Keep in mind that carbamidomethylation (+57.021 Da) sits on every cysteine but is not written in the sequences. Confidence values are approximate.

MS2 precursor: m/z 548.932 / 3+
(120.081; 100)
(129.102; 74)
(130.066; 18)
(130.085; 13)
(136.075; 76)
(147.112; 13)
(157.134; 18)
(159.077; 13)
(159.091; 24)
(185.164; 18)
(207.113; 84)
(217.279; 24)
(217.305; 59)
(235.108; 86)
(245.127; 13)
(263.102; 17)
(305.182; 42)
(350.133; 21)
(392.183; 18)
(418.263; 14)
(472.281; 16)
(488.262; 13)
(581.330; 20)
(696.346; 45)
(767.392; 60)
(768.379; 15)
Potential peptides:
1. DFSNATELADYLASK [very strong, 99%]
Bond coverage: 8 of 14
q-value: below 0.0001
Species: Streptococcus mutans
Stretches of unproven order: D1-F2, N4-L8, A13-S14
What each peak is:
(120.081; 100) = imm. F
(129.102; 74) = y1-H2O
(130.066; 18) = ?
(130.085; 13) = y1-NH3
(136.075; 76) = imm. Y
(147.112; 13) = y1
(157.134; 18) = ?
(159.077; 13) = int. AS
(159.091; 24) = ?
(185.164; 18) = ?
(207.113; 84) = ?
(217.279; 24) = ?
(217.305; 59) = ?
(235.108; 86) = a2
(245.127; 13) = ?
(263.102; 17) = b2
(305.182; 42) = y3
(350.133; 21) = b3
(392.183; 18) = int. DYL
(418.263; 14) = y4
(472.281; 16) = ?
(488.262; 13) = ?
(581.330; 20) = y5
(696.346; 45) = y6
(767.392; 60) = y7
(768.379; 15) = ?

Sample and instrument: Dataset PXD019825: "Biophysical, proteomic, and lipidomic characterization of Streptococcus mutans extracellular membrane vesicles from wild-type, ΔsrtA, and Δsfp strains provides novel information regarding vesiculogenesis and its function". Biological source: Streptococcus mutans serotype C. Conditions of this sample: material: cytoplasmic membrane; medium: Terleckyj defined medium; genotype: srtA deletion. Proteins were cut into peptides with trypsin. Measured on Q Exactive HF.